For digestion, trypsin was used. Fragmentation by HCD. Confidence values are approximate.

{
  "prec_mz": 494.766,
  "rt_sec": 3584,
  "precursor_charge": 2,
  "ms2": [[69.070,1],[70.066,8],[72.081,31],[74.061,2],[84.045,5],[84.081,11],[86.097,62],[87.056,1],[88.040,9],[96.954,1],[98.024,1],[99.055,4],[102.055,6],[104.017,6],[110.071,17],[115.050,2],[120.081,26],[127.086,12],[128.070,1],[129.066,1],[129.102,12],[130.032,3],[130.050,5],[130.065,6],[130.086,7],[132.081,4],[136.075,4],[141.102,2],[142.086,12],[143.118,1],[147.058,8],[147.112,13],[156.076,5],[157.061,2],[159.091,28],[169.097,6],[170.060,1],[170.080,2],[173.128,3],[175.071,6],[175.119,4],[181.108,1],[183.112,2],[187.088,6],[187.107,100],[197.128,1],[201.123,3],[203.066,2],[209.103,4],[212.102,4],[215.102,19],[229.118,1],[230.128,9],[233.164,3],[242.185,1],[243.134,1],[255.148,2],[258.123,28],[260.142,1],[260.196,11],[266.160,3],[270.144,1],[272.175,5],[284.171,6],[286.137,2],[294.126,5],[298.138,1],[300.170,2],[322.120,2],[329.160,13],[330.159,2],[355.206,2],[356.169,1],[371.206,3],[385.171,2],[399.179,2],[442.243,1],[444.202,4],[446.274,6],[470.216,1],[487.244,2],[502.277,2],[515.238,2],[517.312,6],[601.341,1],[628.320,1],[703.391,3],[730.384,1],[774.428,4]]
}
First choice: DVAWAWLK (99%)
Mods: none | Formula: C49H69N11O11 | Theoretical neutral mass: 987.5178 Da | Explained intensity: 62% | Cleavages seen: 6 of 7 | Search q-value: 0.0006 | Measured neutral mass: 987.517 Da
Ions assigned: y1 at 147.11; y2 at 260.20; y3 at 446.27; y4 at 517.31; y5 at 703.39; y6 at 774.43; b2 at 215.10; b3 at 286.14; y1-H2O at 129.10; y1-NH3 at 130.09; y2-H2O at 242.19; a1 at 88.04; a2 at 187.11; internal AW-CO at 230.13; internal AW at 258.12; internal WL-CO at 272.18; internal WL at 300.17; internal AWA at 329.16; internal AWL at 371.21; internal WAW at 444.20; internal AWAW at 515.24; V immonium at 72.08; K-NH3 immonium at 84.08; L/I immonium at 86.10; W immonium at 159.09